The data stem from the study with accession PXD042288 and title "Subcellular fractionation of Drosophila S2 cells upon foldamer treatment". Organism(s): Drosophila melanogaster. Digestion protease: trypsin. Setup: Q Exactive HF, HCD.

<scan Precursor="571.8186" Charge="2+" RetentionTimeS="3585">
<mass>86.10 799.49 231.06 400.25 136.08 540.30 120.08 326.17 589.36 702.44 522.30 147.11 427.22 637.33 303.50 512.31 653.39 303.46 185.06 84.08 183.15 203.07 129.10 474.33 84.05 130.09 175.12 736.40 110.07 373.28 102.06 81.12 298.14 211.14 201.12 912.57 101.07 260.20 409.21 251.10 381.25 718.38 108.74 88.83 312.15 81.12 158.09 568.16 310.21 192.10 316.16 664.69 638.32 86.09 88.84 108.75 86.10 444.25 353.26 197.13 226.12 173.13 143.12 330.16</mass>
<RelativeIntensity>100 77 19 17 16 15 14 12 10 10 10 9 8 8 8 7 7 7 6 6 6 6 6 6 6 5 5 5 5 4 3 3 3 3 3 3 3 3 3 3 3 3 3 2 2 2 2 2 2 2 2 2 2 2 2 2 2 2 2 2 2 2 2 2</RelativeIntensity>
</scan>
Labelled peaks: immonium K-NH3 84.08 | immonium L/I 86.10 | y1-H2O 129.10 | y1-NH3 130.09 | y1 147.11 | internal IP-CO 183.15 | a2 203.07 | internal IP 211.14 | b2 231.06 | y2 260.20 | internal LDT-H2O 312.15 | a3 316.16 | internal DIP 326.17 | internal LDT 330.16 | y3 373.28 | y7^2 400.25 | internal PLDT 427.22 | y4 474.33 | internal PLDTL 540.30 | y5 589.36 | internal PLDTLL 653.39 | y6 702.44 | y7 799.49 | y8 912.57
Candidate: DDIPLDTLLK
Estimated probability: 99%
Modifications: none
Chemical formula: C51H87N11O18
Theoretical neutral mass: 1141.6231 Da
Explained intensity: 67%
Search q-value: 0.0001
Protein's organism: Drosophila melanogaster
Measured neutral mass: 1141.623 Da
Order not fixed by the main ion series: none